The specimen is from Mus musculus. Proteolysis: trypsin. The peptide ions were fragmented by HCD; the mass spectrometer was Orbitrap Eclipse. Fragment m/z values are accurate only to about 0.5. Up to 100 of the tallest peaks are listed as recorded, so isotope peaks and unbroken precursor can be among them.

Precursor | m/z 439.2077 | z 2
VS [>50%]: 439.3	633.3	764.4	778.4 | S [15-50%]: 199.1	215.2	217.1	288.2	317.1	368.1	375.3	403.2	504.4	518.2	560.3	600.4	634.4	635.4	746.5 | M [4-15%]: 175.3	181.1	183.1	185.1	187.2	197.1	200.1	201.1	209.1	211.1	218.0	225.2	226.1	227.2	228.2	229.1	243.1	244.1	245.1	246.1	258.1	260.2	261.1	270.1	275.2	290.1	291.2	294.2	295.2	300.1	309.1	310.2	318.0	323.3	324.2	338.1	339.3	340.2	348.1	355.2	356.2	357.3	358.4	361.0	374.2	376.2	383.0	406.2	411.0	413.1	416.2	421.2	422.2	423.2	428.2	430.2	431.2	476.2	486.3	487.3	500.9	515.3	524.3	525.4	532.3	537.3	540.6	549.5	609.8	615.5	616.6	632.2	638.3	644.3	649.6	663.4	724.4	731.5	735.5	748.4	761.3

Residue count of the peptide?
Peptide length = 8 residues.

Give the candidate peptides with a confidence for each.
MIEEGGNK 0.99

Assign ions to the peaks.
217.1: a2 | 245.1: b2 | 356.2: b3-18 | 374.2: b3 | 375.3: y4 | 376.2: y4 iso1 | 504.4: y5 | 560.3: b5 | 633.3: y6 | 634.4: y6 iso1 | 731.5: b7 | 746.5: y7

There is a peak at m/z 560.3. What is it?
Peak m/z 560.3 -> b5: the first 5 residues (MIEEG), charge 1+.

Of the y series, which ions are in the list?
y4, y5, y6 and y7.

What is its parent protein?
Dystrobrevin beta (Dtnb, O70585), residues 1 to 8; number of other genes with the same peptide: 1.